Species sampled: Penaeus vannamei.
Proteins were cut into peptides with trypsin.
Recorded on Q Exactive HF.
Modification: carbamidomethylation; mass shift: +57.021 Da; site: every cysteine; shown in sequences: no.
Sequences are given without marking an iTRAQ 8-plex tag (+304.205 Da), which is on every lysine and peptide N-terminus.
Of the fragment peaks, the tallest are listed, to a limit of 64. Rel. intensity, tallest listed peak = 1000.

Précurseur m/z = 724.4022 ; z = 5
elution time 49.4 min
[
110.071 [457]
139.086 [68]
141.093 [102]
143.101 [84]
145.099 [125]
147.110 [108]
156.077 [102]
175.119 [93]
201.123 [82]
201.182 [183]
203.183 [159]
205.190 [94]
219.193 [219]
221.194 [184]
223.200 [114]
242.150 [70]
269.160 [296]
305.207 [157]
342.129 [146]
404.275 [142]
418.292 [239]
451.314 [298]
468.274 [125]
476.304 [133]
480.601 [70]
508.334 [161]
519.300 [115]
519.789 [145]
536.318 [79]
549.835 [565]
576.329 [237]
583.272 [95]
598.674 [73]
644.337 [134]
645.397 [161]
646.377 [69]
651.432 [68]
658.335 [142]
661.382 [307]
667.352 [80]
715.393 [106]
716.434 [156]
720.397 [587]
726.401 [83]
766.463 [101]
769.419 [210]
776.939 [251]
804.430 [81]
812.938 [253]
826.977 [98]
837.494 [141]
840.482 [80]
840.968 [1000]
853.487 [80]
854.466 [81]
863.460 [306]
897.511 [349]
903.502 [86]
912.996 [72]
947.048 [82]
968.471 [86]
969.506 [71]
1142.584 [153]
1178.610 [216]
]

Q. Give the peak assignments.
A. 840.968 = b_9²⁺, 720.397 = b_7²⁺, 549.835 = b_4²⁺, 110.071 = immonium H, 897.511 = b_10²⁺, 661.382 = y_10²⁺, 863.460 = y_14²⁺, 451.314 = y_1, 812.938 = y_13²⁺, 776.939 = b_8²⁺, 576.329 = y_8²⁺, 769.419 = y_12²⁺, 508.334 = y_2, 645.397 = y_3, 716.434 = y_4, 342.129 = int. PED, 519.789 = y_7²⁺, 404.275 = b_1, 476.304 = b_3²⁺, 519.300 = b_2, 583.272 = int. PEDLQ, 201.123 = int. VT, 947.048 = b_11²⁺, 854.466 = y_14-H2O²⁺, 804.430 = y_13-NH3²⁺, 853.487 = y_5, 912.996 = y_15²⁺, 242.150 = int. LQ

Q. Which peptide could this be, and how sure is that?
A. VDKFPEDLQLVTSSEGILNAHAHGK (very high, 99%)

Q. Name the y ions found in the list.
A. y1, y2, y3, y4, y5, y7, y8, y10, y12, y13, y14 and y15.

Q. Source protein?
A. Dipeptidase (C7M84_020850, A0A3R7P503), residues 154 to 178.

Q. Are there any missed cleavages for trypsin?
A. Total missed: 1 (after K3).